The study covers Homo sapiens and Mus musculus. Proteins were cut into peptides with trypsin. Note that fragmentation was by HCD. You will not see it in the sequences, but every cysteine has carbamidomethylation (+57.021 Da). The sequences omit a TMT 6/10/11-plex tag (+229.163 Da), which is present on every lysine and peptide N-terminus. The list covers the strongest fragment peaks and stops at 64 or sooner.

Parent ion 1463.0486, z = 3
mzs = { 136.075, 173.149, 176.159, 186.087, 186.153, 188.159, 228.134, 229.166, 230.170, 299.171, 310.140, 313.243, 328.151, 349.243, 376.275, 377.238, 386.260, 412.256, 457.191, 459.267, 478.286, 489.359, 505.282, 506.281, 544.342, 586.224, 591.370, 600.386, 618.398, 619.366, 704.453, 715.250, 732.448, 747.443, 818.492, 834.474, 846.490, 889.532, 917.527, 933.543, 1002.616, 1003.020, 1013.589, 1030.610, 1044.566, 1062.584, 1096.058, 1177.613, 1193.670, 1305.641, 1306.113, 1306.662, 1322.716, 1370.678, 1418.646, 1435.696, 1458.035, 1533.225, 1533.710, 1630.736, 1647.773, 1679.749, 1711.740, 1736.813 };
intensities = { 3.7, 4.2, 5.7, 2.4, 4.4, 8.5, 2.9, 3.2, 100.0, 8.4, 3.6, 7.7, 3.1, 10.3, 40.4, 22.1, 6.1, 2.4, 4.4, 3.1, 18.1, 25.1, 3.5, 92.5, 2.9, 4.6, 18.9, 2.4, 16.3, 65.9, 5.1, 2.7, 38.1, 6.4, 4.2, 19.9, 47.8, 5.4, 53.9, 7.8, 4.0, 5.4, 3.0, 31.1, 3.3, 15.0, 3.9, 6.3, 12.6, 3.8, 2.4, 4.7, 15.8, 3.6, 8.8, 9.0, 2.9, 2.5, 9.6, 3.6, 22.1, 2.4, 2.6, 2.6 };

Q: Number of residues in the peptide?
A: The peptide has 30 residues.

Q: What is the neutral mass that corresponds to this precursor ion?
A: It is 4386.124 Da, since (m/z − 1.00728) × 3 gives that value.

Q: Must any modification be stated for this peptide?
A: None.

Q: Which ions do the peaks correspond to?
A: 230.170 cleaved tag | 506.281 b2 | 619.366 b3 | 917.527 b6 | 846.490 b5 | 376.275 y1 | 732.448 b4 | 1030.610 b7 | 489.359 y2 | 377.238 b1 | 1647.773 y12 | 834.474 y5 | 591.370 a3 | 478.286 a2 | 618.398 y3 | 1322.716 b9 | 1062.584 y7 | 1193.670 b8 | 349.243 a1 | 1533.710 y11-NH3 | 1435.696 y10 | 299.171 internal-INA | 933.543 y6 | 747.443 y4 | 1177.613 y8 | 889.532 a6 | 1003.020 y13^2 | 704.453 a4 | 1306.662 y9 | 457.191 internal-EPTE | 818.492 a5 | 1002.616 a7 | 1096.058 y14^2 | 136.075 immonium Y | 310.140 internal-EPT-H2O | 1630.736 y12-NH3 | 1370.678 b18^2 | 1044.566 y7-H2O | 328.151 internal-EPT | 1013.589 b7-NH3 | 228.134 internal-IN | 544.342 internal-WK | 186.087 internal-NA | 600.386 y3-H2O | 412.256 internal-IINA

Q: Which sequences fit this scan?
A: FEIINAIYEPTEEECEWKPDEEDEVSEELK [99%]

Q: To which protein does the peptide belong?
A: Nucleosome assembly protein 1-like 1 (Nap1l1, P28656, Mus musculus), residues 118 to 147.

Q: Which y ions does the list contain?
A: y1, y2, y3, y4, y5, y6, y7, y8, y9, y10, y12, y13 and y14.

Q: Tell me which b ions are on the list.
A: b1, b2, b3, b4, b5, b6, b7, b8, b9 and b18.

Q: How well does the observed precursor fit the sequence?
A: +0.1 ppm, based on a calculated m/z of 1463.0484.